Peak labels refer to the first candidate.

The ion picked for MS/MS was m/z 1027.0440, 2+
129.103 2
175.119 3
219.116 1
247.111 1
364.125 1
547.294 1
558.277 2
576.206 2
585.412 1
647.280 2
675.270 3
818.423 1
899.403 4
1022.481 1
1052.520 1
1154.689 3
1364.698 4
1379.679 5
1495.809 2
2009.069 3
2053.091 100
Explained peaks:
175.119,y1 +R
585.412,y5
1154.689,y11
1495.809,y14 +PEN[+0.9840]
558.277,b5
899.403,b8 +PEN[+0.9840]
2053.091,precursor
Peptide: TWGGRPEN[+0.9840]VAAAQEALLLR - 60%
Measured neutral mass: 2052.073 Da

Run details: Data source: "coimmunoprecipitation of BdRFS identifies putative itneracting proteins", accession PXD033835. The sample comes from Brachypodium distachyon. Conditions of this sample: material: leaf; health: healthy; extract: co-immunoprecipitation eluate, in-gel trypsin digest. The peptides result from digestion with trypsin. The data come from Q Exactive HF. Fragment peaks have been charge-reduced to 1+ wherever their charge could be determined.